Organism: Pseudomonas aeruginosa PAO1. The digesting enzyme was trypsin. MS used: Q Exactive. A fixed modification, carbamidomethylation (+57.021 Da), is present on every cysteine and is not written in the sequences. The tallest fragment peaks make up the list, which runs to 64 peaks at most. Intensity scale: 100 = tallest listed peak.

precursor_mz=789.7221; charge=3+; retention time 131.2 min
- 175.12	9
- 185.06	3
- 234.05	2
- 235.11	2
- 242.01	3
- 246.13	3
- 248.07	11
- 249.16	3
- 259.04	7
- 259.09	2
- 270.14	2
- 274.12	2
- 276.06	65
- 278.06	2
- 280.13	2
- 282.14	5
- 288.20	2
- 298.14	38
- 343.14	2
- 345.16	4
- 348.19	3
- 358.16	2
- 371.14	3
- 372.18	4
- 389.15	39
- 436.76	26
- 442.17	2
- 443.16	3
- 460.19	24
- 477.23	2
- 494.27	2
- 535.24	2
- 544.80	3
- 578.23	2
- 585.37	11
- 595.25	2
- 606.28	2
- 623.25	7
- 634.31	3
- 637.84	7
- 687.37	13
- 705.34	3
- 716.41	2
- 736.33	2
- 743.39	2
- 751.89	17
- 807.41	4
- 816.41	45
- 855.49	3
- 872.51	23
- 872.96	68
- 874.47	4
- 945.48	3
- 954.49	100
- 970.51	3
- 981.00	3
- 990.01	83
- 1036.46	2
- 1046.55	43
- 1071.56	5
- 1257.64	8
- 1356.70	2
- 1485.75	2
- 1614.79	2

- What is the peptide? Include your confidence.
  DCLAYIEEVWTDMRPLSLR
ID confidence: confident
Next best: none close

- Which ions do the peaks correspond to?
  175.12,y1
235.11,int AY
246.13,int CL-CO
248.07,a2
259.09,int EE
274.12,int CL
276.06,b2
288.20,y2
345.16,int CLA
348.19,int LAY
358.16,int EEV
371.14,b3-H2O
372.18,int IEE
389.15,b3
436.76,y7^2
442.17,b4-H2O
460.19,b4
477.23,int AYIE
494.27,y8^2
535.24,int YIEE
544.80,y9^2
585.37,y5
595.25,a5
623.25,b5
637.84,y10^2
687.37,y11^2
736.33,b6
751.89,y12^2
807.41,y13-H2O^2
816.41,y13^2
855.49,y7-NH3
872.51,y7
872.96,y14^2
945.48,y15-H2O^2
954.49,y15^2
970.51,y8-NH3
981.00,y16-H2O^2
990.01,y16^2
1046.55,y17^2
1071.56,y9-NH3
1257.64,y10-NH3
1356.70,y11-NH3
1485.75,y12-NH3
1614.79,y13-NH3

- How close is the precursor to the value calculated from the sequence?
  Theoretical m/z = 789.7206, thus error = +1.9 ppm.

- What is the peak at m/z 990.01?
  You are looking at y16^2 at m/z 990.01, which corresponds to the last 16 residues (AYIEEVWTDMRPLSLR), charge 2+.

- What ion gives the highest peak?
  The ion y15^2 accounts for m/z 954.49: the last 15 residues (YIEEVWTDMRPLSLR), charge 2+.